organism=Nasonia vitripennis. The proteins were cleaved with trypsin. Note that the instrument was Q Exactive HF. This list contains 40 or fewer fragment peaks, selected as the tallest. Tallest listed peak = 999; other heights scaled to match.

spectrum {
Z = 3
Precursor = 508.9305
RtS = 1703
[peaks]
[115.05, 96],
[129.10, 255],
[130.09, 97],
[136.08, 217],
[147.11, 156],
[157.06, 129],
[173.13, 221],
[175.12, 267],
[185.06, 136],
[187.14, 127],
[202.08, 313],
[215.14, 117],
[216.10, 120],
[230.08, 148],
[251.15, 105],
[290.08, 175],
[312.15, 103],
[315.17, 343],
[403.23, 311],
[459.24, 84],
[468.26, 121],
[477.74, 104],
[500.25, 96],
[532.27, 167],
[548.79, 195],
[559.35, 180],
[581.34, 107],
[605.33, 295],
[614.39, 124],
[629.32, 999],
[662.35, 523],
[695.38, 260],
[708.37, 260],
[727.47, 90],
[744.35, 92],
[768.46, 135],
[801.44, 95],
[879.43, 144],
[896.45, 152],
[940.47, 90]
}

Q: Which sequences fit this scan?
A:
1) SNNIRPVDPEVER | confident, 99%

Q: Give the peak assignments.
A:
| m/z | ion |
|---|---|
| 175.12 | y1+ |
| 403.23 | y3+ |
| 532.27 | y4+ |
| 629.32 | y5+ |
| 315.17 | y5++ |
| 744.35 | y6+ |
| 940.47 | y8+ |
| 548.79 | y9++ |
| 605.33 | y10++ |
| 662.35 | y11++ |
| 202.08 | b2+ |
| 896.45 | b8+ |
| 185.06 | b2-NH3+ |
| 879.43 | b8-NH3+ |
| 312.15 | internal PVD |
| 468.26 | internal RPVD |

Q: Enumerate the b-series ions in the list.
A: b2 and b8.

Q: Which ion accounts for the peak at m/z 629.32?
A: m/z: 629.32 | Ion: y5+ | Description: the last 5 residues (PEVER), charge 1+